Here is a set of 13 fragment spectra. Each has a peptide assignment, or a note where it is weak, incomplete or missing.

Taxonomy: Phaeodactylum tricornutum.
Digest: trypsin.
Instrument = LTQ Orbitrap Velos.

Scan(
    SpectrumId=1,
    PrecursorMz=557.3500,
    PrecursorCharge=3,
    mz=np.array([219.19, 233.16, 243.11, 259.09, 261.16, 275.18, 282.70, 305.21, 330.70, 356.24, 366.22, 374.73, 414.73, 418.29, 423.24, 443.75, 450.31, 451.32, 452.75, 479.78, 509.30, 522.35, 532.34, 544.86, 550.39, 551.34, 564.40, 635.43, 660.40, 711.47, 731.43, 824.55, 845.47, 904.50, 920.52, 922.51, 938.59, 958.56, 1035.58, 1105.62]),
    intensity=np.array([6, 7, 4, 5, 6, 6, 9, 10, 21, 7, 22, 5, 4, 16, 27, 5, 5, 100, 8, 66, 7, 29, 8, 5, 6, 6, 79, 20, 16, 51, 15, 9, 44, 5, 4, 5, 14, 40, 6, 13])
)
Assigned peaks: 451.32 (y1 +K[iTRAQ8plex]), 564.40 (y2 +I), 282.70 (y2 2+), 711.47 (y3 +F), 356.24 (y3 2+), 824.55 (y4 +L), 938.59 (y5 +N), 418.29 (b1 +[iTRAQ8plex]-L), 532.34 (b2 +N), 660.40 (b3 +Q), 731.43 (b4 +A), 845.47 (b5 +N), 958.56 (b6 +L), 1105.62 (b7 +F), 551.34 (p-NH3 3+), 233.16 (int. LF-CO), 243.11 (int. NQ), 261.16 (int. LF)
Assignment: [iTRAQ8plex]-LNQANLFIK[iTRAQ8plex] selected as M+1 [near certain, 99%]
Elemental formula: C63[13C]14H129N19[15N]2O19
Share of listed intensity explained: 62%
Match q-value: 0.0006
Species: Phaeodactylum tricornutum
Measured neutral mass: 1669.028 Da (M+1 peak)

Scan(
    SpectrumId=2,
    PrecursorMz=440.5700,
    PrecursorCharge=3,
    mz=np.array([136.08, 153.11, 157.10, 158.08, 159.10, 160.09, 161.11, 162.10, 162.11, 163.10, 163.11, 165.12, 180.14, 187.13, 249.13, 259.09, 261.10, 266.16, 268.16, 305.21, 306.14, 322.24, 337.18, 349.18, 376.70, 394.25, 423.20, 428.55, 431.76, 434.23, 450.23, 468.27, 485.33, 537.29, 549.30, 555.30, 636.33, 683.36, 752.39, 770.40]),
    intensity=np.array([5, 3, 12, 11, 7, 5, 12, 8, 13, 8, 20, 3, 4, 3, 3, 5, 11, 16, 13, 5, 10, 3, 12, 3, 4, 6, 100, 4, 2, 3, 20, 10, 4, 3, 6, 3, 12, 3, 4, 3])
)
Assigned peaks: 349.18 (y3 +SSR), 450.23 (y4 +T), 549.30 (y5 +V), 636.33 (y6 +S), 468.27 (b1 +[iTRAQ8plex]-Y), 555.30 (b2 +S), 683.36 (b3 +Q), 770.40 (b4 +S), 537.29 (b2-H2O), 752.39 (b4-H2O), 434.23 (p-H2O 3+), 136.08 (immonium Y), 305.21 (intact tag)
Assignment: [iTRAQ8plex]-YSQSVTSSR selected as M+1 [near certain, 99%]
Elemental formula: C48[13C]7H91N16[15N]O20
Share of listed intensity explained: 21%
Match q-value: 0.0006
Species: Phaeodactylum tricornutum
Measured neutral mass: 1318.688 Da (M+1 peak)

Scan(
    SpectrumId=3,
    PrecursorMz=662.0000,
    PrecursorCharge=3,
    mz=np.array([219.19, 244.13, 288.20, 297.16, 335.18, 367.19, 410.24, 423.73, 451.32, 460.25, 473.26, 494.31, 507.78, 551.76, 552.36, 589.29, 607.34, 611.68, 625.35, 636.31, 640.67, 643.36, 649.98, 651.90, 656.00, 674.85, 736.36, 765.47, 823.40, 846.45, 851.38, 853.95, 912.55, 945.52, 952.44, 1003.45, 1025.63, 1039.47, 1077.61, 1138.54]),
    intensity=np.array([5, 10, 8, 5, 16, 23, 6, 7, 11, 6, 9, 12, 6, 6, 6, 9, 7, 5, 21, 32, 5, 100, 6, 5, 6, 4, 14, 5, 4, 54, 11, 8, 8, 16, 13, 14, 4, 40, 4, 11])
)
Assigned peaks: 288.20 (y2 +LR), 460.25 (y4 +GD), 589.29 (y5 +E), 736.36 (y6 +F), 851.38 (y7 +D), 952.44 (y8 +T), 1039.47 (y9 +S), 1138.54 (y10 +V), 674.85 (y12 2+ +PL), 636.31 (b3 +[iTRAQ8plex]-SDE), 846.45 (b5 +PL), 945.52 (b6 +V), 656.00 (p-H2O 3+)
Assignment: [iTRAQ8plex]-SDEPLVSTDFEGDLR [near certain, 99%]
Elemental formula: C78[13C]7H134N21[15N]O32
Share of listed intensity explained: 41%
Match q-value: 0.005
Species: Phaeodactylum tricornutum
Measured neutral mass: 1982.978 Da

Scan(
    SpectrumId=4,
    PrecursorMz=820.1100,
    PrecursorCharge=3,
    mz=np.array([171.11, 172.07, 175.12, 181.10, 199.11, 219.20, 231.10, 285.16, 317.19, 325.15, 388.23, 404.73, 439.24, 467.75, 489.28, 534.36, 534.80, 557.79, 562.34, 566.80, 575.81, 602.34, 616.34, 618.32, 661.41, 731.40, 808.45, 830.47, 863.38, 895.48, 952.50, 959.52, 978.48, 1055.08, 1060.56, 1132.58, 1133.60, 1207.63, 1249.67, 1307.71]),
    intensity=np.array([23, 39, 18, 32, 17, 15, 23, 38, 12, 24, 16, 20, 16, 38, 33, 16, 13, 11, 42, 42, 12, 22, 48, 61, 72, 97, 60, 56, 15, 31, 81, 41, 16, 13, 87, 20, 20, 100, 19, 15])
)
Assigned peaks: 175.12 (y1 +R), 317.19 (y3 +AA), 388.23 (y4 +A), 489.28 (y5 +T), 618.32 (y6 +E), 731.40 (y7 +I), 830.47 (y8 +V), 959.52 (y9 +E), 1060.56 (y10 +T), 1207.63 (y11 +F), 562.34 (b3 +[iTRAQ8plex]-SGL), 661.41 (b4 +V), 808.45 (b5 +M[Oxidation]), 895.48 (b6 +S), 952.50 (b7 +G), 1249.67 (b10 +PTV), 1132.58 (b9-H2O), 534.36 (a3), 171.11 (int. GL), 181.10 (int. PT-H2O), 199.11 (int. PT)
Assignment: [iTRAQ8plex]-SGLVM[Oxidation]SGPTVFTEVIETAAAR selected as M+2 [near certain, 99%]
Elemental formula: C100[13C]7H178N27[15N]O35S
Share of listed intensity explained: 68%
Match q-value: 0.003
Species: Phaeodactylum tricornutum
Measured neutral mass: 2457.308 Da (M+2 peak)

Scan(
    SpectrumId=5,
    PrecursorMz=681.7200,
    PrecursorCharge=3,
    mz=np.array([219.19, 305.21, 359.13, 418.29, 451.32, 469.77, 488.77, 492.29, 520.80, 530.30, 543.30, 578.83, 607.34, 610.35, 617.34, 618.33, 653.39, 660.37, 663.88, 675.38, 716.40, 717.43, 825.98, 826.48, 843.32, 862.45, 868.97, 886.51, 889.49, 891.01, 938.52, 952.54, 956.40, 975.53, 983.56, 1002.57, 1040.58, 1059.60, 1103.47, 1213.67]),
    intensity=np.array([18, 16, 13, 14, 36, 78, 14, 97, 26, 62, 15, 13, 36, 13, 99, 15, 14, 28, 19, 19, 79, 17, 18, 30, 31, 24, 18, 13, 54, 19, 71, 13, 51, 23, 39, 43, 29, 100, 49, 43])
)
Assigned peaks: 530.30 (y5), 617.34 (y6 +S), 716.40 (y7 +V), 886.51 (y9 +GL), 983.56 (y10 +P), 492.29 (y10 2+), 1040.58 (y11 +G), 520.80 (y11 2+), 418.29 (b1 +[iTRAQ8plex]-L), 889.49 (b6), 1002.57 (b7 +L), 1059.60 (b8 +G), 1213.67 (b10 +PG), 675.38 (p-H2O 3+)
Assignment: [iTRAQ8plex]-LEGLGDLGPGLVSGAINR selected as M+1 [near certain, 99%]
Elemental formula: C82[13C]7H152N25[15N]O28
Share of listed intensity explained: 51%
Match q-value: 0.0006
Species: Phaeodactylum tricornutum
Measured neutral mass: 2042.138 Da (M+1 peak)

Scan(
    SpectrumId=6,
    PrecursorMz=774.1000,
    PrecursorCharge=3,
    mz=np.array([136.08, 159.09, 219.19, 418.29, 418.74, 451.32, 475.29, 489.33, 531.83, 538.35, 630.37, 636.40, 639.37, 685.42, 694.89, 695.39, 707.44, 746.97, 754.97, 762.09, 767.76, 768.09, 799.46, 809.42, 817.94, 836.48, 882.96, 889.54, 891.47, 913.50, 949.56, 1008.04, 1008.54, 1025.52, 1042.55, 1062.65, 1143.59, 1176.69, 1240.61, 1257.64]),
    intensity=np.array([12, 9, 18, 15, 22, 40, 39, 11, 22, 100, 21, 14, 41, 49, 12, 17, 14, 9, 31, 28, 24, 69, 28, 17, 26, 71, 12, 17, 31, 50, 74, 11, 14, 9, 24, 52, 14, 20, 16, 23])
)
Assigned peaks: 451.32 (y1 +K[iTRAQ8plex]), 538.35 (y2 +S), 685.42 (y3 +F), 799.46 (y4 +N), 913.50 (y5 +N), 1042.55 (y6 +E), 1143.59 (y7 +T), 1257.64 (y8 +N), 418.29 (b1 +[iTRAQ8plex]-L), 489.33 (b2 +A), 636.40 (b3 +F), 707.44 (b4 +A), 836.48 (b5 +E), 949.56 (b6 +I), 1062.65 (b7 +L), 1176.69 (b8 +N), 1025.52 (y6-NH3), 1240.61 (y8-NH3), 767.76 (p-H2O 3+), 768.09 (p-NH3 3+)
Assignment: [iTRAQ8plex]-LAFAEILNTENNFSK[iTRAQ8plex] selected as M+1 [near certain, 99%]
Elemental formula: C91[13C]14H167N25[15N]2O31
Share of listed intensity explained: 64%
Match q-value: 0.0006
Species: Phaeodactylum tricornutum
Measured neutral mass: 2319.278 Da (M+1 peak)

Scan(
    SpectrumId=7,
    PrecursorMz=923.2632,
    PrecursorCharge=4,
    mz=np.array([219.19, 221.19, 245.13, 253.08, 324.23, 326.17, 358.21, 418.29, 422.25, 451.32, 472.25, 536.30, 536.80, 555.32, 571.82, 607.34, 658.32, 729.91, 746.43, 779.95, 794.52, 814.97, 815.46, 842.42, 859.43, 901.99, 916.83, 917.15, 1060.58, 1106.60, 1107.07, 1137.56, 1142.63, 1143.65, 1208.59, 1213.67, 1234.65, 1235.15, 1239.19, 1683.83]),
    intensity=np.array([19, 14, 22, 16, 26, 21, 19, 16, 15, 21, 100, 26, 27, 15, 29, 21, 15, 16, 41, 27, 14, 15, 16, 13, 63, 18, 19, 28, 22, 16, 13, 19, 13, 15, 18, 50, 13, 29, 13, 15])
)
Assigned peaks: 472.25 (y4), 658.32 (y6 +AD), 1683.83 (y16), 842.42 (y16 2+), 1060.58 (y20 2+), 1239.19 (y23 2+ +PFL), 418.29 (b1 +[iTRAQ8plex]-L), 746.43 (b4 +VDN), 1142.63 (b8), 1213.67 (b9 +A), 324.23 (int. LPL), 326.17 (int. PLD), 358.21 (int. PFL)
Assignment: [iTRAQ8plex]-LVDNPLDAAPFLPLLLPALQ[Deamidated]TNAESIADPEAR [long shot, 35%]; [iTRAQ8plex]-LVDNPLDAAPFLPLLLPALQTN[Deamidated]AESIADPEAR [long shot, 20%]; another sequence or form [toss-up, 45%]
These differ only in where the modification sits.
Measured neutral mass: 3689.024 Da

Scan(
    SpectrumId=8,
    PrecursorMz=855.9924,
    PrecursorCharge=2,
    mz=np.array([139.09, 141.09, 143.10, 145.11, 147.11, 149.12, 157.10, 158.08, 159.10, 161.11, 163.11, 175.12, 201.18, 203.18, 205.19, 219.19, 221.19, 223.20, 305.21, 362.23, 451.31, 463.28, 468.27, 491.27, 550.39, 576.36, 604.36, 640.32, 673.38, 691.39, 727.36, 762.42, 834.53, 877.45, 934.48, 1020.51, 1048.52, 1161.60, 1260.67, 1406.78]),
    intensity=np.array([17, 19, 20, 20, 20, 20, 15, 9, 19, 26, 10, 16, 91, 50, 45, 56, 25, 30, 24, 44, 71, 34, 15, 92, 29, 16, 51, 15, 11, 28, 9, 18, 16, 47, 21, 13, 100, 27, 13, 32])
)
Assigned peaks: 451.31 (y1 +K[iTRAQ8plex]), 550.39 (y2 +V), 834.53 (y5 +GNI), 362.23 (b1 +[iTRAQ8plex]-G), 491.27 (b2 +E), 604.36 (b3 +L), 691.39 (b4 +S), 762.42 (b5 +A), 877.45 (b6 +D), 934.48 (b7 +G), 1048.52 (b8 +N), 1161.60 (b9 +I), 1260.67 (b10 +V), 673.38 (b4-H2O), 463.28 (a2), 576.36 (a3), 1020.51 (a8), 305.21 (intact tag)
Assignment: [iTRAQ8plex]-GELSADGNIVK[iTRAQ8plex] [near certain, 99%]
Elemental formula: C60[13C]14H127N19[15N]2O24
Share of listed intensity explained: 53%
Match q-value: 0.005
Species: Phaeodactylum tricornutum
Measured neutral mass: 1709.970 Da

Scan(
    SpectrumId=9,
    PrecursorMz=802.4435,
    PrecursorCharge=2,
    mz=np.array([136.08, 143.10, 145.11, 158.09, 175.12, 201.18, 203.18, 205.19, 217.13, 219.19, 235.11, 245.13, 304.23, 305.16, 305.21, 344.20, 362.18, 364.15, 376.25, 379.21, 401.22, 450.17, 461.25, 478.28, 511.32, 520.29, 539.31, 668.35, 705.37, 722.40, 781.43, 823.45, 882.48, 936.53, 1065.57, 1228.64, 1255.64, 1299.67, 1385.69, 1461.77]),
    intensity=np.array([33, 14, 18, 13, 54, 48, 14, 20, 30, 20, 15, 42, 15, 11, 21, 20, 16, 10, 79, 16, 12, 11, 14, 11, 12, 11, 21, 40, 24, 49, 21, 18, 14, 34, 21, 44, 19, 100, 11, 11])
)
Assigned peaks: 175.12 (y1 +R), 379.21 (y3 +GF), 478.28 (y4 +V), 722.40 (y6 +PF), 823.45 (y7 +T), 936.53 (y8 +L), 1065.57 (y9 +Q[Deamidated]), 1228.64 (y10 +Y), 376.25 (b1 +[iTRAQ8plex]-A), 539.31 (b2 +Y), 668.35 (b3 +Q[Deamidated]), 781.43 (b4 +L), 882.48 (b5 +T), 158.09 (y1-NH3), 305.16 (y2-NH3), 362.18 (y3-NH3), 461.25 (y4-NH3), 705.37 (y6-NH3), 511.32 (a2), 217.13 (int. PF-CO), 245.13 (int. PF), 344.20 (int. PFV), 401.22 (int. PFVG), 136.08 (immonium Y), 305.21 (intact tag)
Assignment: [iTRAQ8plex]-AYQ[Deamidated]LTPFVGFR [near certain, 99%]
Elemental formula: C70[13C]7H114N17[15N]O19
Share of listed intensity explained: 66%
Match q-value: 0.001
Species: Phaeodactylum tricornutum
Measured neutral mass: 1602.872 Da

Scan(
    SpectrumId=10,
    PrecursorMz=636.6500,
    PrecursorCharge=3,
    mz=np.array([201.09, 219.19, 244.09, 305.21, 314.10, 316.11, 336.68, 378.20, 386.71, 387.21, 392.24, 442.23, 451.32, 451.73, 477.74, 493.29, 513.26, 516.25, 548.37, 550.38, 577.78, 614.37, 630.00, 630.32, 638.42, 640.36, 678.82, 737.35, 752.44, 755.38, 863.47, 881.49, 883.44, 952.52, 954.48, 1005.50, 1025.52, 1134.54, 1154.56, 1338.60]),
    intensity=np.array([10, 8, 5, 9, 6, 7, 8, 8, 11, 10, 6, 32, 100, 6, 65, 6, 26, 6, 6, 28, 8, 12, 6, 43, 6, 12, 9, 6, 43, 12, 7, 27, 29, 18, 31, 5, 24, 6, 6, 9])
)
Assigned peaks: 1005.50 (y8), 1134.54 (y9 +E), 737.35 (y12 2+ +THT), 336.68 (b3 2+ +[iTRAQ8plex]-ETH), 387.21 (b4 2+ +T), 451.73 (b5 2+ +E), 516.25 (b6 2+ +E), 630.32 (p-H2O 3+)
Assignment: [iTRAQ8plex]-ETHTEETETWIAR selected as M+1 [toss-up, 60%]; another sequence or form [toss-up, 40%]
Measured neutral mass: 1906.928 Da (M+1 peak)

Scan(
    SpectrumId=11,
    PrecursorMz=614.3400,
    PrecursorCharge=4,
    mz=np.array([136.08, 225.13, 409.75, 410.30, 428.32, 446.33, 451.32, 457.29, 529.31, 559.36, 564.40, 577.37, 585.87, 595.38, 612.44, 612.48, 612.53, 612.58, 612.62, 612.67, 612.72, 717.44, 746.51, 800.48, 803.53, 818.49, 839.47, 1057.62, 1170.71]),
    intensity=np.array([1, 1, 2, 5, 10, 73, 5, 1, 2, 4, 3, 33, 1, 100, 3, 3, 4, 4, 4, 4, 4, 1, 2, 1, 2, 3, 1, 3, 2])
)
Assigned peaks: 839.47 (b12 2+), 136.08 (immonium Y)
Assignment: [iTRAQ8plex]-VFLENVIRDSVTYTEHAR selected as M+1 [toss-up, 55%]; [iTRAQ8plex]-FDATEWK[iTRAQ8plex]SWMLK[iTRAQ8plex] [long shot, 5%]; another sequence or form [toss-up, 40%]
More than one sequence is compatible with the scan.
Measured neutral mass: 2453.331 Da (M+1 peak)

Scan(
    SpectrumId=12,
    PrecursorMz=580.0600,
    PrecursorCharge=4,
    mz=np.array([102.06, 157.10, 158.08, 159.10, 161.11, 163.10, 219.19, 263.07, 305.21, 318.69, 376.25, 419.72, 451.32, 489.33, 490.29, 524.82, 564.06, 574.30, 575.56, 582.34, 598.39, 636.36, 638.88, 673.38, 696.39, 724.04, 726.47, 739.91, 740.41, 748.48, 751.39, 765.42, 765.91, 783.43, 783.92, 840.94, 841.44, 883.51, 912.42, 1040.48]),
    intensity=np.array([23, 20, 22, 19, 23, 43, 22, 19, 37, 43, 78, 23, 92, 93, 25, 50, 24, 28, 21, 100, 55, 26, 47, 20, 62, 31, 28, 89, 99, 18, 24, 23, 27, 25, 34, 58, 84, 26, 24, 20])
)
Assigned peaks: 451.32 (y1 +K[iTRAQ8plex]), 524.82 (y7 2+), 582.34 (y8 2+ +D), 638.88 (y9 2+ +L), 696.39 (y10 2+ +D), 739.91 (y11 2+ +S), 783.43 (y12 2+ +S), 840.94 (y13 2+ +D), 376.25 (b1 +[iTRAQ8plex]-A), 489.33 (b2 +L), 636.36 (b3 +M[Oxidation]), 751.39 (b4 +D), 1040.48 (b7 +SSD), 575.56 (p-NH3 4+), 263.07 (int. M[Oxidation]D), 102.06 (immonium E), 305.21 (intact tag), 740.41 (y11 2+ iso1), 783.92 (y12 2+ iso1), 841.44 (y13 2+ iso1)
Assignment: [iTRAQ8plex]-ALM[Oxidation]DSSDLDAEAVARK[iTRAQ8plex] selected as M+1 [near certain, 99%]
Elemental formula: C83[13C]14H166N26[15N]2O34S
Share of listed intensity explained: 66%
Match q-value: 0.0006
Species: Phaeodactylum tricornutum
Measured neutral mass: 2316.211 Da (M+1 peak)

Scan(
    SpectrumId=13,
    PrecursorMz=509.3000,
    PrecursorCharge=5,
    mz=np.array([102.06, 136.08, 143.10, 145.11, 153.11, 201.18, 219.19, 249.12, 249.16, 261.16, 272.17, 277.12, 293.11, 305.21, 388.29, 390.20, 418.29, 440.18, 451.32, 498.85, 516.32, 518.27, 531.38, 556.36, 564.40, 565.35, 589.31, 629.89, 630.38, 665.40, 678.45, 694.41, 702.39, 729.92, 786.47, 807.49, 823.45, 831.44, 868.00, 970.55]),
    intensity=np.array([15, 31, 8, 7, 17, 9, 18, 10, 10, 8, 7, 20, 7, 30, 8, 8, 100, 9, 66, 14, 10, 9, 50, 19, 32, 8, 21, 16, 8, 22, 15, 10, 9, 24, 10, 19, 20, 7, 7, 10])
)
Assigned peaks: 451.32 (y1 +K[iTRAQ8plex]), 564.40 (y2 +L), 498.85 (y3 2+ +K[iTRAQ8plex]), 556.36 (y4 2+ +D), 629.89 (y5 2+ +M[Oxidation]), 665.40 (y6 2+ +A), 729.92 (y7 2+ +E), 786.47 (y8 2+ +L), 868.00 (y9 2+ +Y), 418.29 (b1 +[iTRAQ8plex]-I), 531.38 (b2 +L), 678.45 (b3 +F), 807.49 (b4 +E), 970.55 (b5 +Y), 249.12 (int. FE-CO), 261.16 (int. LF), 277.12 (int. FE), 293.11 (int. EY), 390.20 (int. LFE), 440.18 (int. FEY), 102.06 (immonium E), 136.08 (immonium Y), 305.21 (intact tag)
Assignment: [iTRAQ8plex]-ILFEYLEAM[Oxidation]DK[iTRAQ8plex]LK[iTRAQ8plex] selected as M+1 [near certain, 99%]
Elemental formula: C97[13C]21H193N24[15N]3O31S
Share of listed intensity explained: 75%
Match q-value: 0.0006
Species: Phaeodactylum tricornutum
Measured neutral mass: 2541.464 Da (M+1 peak)